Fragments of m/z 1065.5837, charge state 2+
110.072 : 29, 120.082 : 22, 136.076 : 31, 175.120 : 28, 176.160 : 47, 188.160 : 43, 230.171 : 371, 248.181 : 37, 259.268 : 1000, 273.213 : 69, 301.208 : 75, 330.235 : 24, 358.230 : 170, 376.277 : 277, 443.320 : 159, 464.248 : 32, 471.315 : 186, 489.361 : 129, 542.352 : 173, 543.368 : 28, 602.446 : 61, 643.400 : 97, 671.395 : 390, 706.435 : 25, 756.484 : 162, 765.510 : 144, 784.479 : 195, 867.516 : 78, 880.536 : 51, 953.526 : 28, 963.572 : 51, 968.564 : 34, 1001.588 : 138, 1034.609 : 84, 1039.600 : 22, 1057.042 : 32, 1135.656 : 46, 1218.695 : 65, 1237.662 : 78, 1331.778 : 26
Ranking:
1. [+229.1629]-AGIAEIM[+15.9949]TAM[+15.9949]DYLIK[+229.1629] | 99%
Mods: a TMT 6/10/11-plex tag on the N-terminus, oxidation on M7, oxidation on M10 and a TMT 6/10/11-plex tag on K15
Elemental formula: C89[13C]8H162N18[15N]2O28S2
Theoretical neutral mass: 2129.1518 Da
Precursor error: +0.5 ppm
Share of listed intensity explained: 65%
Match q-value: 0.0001
From protein: Peptidase T (pepT, P55179)
Organism: Bacillus subtilis
Measured neutral mass: 2129.153 Da
Order not fixed by the main ion series: M7-M10
Marked peaks: 136.076 [imm Y]; 230.171 [cleaved tag]; 273.213 [a1]; 301.208 [b1]; 330.235 [a2]; 358.230 [b2]; 376.277 [y1]; 443.320 [a3]; 471.315 [b3]; 489.361 [y2]; 542.352 [b4]; 602.446 [y3]; 643.400 [a5]; 671.395 [b5]; 756.484 [a6]; 765.510 [y4]; 784.479 [b6]; 867.516 [b7-CH4SO]; 880.536 [y5]; 963.572 [y6-CH4SO]; 968.564 [b8-CH4SO]; 1034.609 [y7-CH4SO]; 1039.600 [b9-CH4SO]; 1135.656 [y8-CH4SO]

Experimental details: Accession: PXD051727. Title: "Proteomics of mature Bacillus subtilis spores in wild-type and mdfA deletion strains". Source organism: Bacillus subtilis PY79. Experimental condition: strain: PY79; material: mature spores; extract: high pH reversed-phase peptide fraction; fraction: 4. The peptides result from digestion with trypsin. MS instrument: Orbitrap Fusion.